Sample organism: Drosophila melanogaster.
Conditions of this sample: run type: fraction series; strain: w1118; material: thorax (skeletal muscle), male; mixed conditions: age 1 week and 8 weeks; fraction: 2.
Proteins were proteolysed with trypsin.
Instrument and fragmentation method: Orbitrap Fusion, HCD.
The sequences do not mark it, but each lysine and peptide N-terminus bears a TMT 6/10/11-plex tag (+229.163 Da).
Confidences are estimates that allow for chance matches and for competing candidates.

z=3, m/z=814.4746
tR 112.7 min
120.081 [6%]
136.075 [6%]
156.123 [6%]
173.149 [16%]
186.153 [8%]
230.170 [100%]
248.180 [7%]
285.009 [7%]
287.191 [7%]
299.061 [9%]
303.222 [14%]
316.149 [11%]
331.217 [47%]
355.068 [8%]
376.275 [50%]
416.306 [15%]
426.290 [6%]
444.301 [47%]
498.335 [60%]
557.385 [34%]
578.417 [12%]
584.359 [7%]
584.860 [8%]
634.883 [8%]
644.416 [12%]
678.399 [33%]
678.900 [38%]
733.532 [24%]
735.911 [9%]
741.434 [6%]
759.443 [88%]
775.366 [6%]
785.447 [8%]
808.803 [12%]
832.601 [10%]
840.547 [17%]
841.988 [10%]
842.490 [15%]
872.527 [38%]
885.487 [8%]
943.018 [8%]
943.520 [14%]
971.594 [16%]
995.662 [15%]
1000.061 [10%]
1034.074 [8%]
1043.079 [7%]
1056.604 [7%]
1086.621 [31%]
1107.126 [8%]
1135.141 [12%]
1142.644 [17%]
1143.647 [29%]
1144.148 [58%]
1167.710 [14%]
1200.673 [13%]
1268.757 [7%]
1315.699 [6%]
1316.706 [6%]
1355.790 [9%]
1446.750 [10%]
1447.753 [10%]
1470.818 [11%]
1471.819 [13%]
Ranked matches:
1. TILSDLVDSTGDYVKK (prob. 99%)
PTMs: only the fixed ones
Theoretical neutral mass: 2440.4033 Da
Precursor error: -0.6 ppm
Intensity explained: 75%
Cleavages seen: 14 of 15
Interpreted peaks: 136.075 imm Y; 230.170 cleaved tag; 303.222 a1; 316.149 internal LSD; 331.217 b1; 376.275 y1; 416.306 a2; 426.290 b2-H2O; 444.301 b2; 498.335 y4++; 557.385 b3; 584.359 y6++; 584.860 y6++ isotope; 634.883 y7++; 644.416 b4; 678.399 y8++; 678.900 y8++ isotope; 733.532 y2; 735.911 y9++; 741.434 b5-H2O; 759.443 b5; 785.447 y10++; 808.803 parent-NH3+++; 832.601 y3; 841.988 y11++; 842.490 y11++ isotope; 872.527 b6; 943.018 y13++; 943.520 y13++ isotope; 971.594 b7; 995.662 y4; 1086.621 b8; 1167.710 y6; 1268.757 y7; 1355.790 y8; 1446.750 b12; 1447.753 b12 isotope; 1470.818 y9; 1471.819 y9 isotope